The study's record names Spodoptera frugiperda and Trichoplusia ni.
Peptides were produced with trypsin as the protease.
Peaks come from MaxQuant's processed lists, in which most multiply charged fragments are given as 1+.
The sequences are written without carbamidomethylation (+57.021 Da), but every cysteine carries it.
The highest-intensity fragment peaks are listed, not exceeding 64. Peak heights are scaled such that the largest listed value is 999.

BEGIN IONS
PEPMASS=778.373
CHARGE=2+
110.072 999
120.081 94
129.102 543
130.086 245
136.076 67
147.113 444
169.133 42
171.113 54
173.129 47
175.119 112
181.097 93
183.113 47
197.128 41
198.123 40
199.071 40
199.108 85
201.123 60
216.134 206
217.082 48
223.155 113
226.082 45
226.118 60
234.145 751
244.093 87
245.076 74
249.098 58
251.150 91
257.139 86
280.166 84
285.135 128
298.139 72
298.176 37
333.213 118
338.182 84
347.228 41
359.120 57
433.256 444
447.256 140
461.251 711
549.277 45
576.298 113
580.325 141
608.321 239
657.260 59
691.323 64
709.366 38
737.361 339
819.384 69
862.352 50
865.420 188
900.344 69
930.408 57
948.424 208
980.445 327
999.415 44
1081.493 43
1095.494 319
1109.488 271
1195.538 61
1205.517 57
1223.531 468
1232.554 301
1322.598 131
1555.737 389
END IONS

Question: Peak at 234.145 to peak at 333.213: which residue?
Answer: Gap of 99.068 observed, consistent with residue mass 99.068 for valine (V).

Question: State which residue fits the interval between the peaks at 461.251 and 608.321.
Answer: The observed gap, 147.070, agrees with the residue mass of phenylalanine (F), 147.068.

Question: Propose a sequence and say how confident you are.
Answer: [Gln->pyro-Glu]-QVLHFEQDENVSK (confident)

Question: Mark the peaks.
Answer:
immonium H: 110.07
immonium F: 120.08
y(1)-H2O: 129.10
y(1)-NH3: 130.09
y(1): 147.11
a(2): 183.11
y(2)-H2O: 216.13
internal DE-CO: 217.08
internal LH-CO: 223.16
y(2): 234.15
internal QD: 244.09
internal DE: 245.08
internal LH: 251.15
internal HF-CO: 257.14
internal HF: 285.14
y(3): 333.21
internal DEN: 359.12
a(4): 433.26
y(4): 447.26
b(4): 461.25
y(5): 576.30
a(5): 580.33
b(5): 608.32
y(6): 691.32
a(6): 709.37
b(6): 737.36
y(7): 819.38
b(7): 865.42
y(8)-H2O: 930.41
y(8): 948.42
b(8): 980.45
a(9): 1081.49
y(9): 1095.49
b(9): 1109.49
a(10): 1195.54
b(10)-H2O: 1205.52
b(10): 1223.53
y(10): 1232.55
b(11): 1322.60
precursor: 1555.74

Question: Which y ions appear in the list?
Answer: y1, y2, y3, y4, y5, y6, y7, y8, y9 and y10.

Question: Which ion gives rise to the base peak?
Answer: The peak at m/z 110.072 is immonium H: the immonium ion of histidine.

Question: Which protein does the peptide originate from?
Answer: Ubiquitin activating enzyme 4 (SFRICE_017542, A0A2H1W8W7, Spodoptera frugiperda), residues 134 to 146; number of other genes with the same peptide: 1.

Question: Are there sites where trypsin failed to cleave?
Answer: There are none.